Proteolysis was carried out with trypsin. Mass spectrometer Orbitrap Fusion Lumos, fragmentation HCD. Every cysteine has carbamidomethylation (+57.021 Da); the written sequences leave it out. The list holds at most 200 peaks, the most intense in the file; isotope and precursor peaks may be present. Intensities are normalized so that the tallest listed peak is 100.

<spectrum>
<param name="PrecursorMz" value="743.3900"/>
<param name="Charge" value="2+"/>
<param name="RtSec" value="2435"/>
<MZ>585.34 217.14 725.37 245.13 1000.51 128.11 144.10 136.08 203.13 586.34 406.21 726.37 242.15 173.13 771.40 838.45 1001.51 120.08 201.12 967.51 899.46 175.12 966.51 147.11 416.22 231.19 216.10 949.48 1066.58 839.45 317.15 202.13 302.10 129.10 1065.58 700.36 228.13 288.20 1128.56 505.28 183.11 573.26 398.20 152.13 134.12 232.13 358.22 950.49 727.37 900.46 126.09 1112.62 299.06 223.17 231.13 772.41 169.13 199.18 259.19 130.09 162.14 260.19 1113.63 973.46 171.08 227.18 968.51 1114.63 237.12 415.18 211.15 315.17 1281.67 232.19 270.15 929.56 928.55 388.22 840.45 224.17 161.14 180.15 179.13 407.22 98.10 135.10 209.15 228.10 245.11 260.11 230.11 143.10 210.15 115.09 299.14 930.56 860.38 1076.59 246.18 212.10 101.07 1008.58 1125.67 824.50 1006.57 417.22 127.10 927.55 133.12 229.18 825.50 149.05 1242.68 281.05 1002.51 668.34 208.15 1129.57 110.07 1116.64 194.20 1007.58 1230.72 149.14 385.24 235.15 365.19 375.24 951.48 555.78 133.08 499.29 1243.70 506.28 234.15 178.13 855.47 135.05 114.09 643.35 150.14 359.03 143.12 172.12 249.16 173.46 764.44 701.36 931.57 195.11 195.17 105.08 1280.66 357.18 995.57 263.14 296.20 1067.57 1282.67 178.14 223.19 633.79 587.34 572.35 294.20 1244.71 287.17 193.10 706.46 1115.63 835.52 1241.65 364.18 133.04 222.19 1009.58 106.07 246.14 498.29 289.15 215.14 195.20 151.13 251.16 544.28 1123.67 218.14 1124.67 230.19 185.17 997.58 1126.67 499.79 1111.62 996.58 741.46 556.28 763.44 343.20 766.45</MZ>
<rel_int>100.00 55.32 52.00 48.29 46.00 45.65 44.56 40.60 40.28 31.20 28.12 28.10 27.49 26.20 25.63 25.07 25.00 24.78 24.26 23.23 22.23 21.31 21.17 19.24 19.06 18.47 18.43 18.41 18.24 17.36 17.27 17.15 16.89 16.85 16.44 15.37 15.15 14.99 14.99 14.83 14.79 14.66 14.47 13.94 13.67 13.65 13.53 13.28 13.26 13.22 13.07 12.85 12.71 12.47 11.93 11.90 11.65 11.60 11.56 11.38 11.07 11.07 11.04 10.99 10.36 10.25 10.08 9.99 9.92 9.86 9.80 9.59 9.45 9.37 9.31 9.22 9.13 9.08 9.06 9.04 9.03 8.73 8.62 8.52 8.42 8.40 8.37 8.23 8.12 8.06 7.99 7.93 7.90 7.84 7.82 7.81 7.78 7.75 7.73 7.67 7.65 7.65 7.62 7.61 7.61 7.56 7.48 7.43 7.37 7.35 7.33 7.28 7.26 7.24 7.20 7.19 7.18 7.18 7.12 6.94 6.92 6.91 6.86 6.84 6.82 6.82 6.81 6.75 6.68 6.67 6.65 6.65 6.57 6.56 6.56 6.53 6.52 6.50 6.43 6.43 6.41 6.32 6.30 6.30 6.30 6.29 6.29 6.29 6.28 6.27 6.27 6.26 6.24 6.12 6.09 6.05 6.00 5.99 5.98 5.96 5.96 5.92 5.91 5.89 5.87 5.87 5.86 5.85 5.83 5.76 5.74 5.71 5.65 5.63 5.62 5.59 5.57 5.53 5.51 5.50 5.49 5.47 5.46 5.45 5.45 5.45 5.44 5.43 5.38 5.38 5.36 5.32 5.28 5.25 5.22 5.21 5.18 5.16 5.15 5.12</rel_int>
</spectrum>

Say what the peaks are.
175.12: y1 +R, 288.20: y2 +I, 585.34: y5 +PAE, 700.36: y6 +D, 771.40: y7 +A, 899.46: y8 +Q, 1000.51: y9 +T, 1128.56: y10 +Q, 1241.65: y11 +L, 245.13: b2 +ML, 358.22: b3 +L, 555.78: y10-H2O++, 217.14: a2, 343.20: internal LQT, 101.07: immonium Q, 218.14: a2 isotope, 246.14: b2 isotope, 556.28: y10-H2O++ isotope, 586.34: y5 isotope, 587.34: y5 2nd isotope, 701.36: y6 isotope, 772.41: y7 isotope, 900.46: y8 isotope, 1001.51: y9 isotope, 1002.51: y9 2nd isotope, 1129.57: y10 isotope

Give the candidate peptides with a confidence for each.
MLLQTQADPAEIR, 99%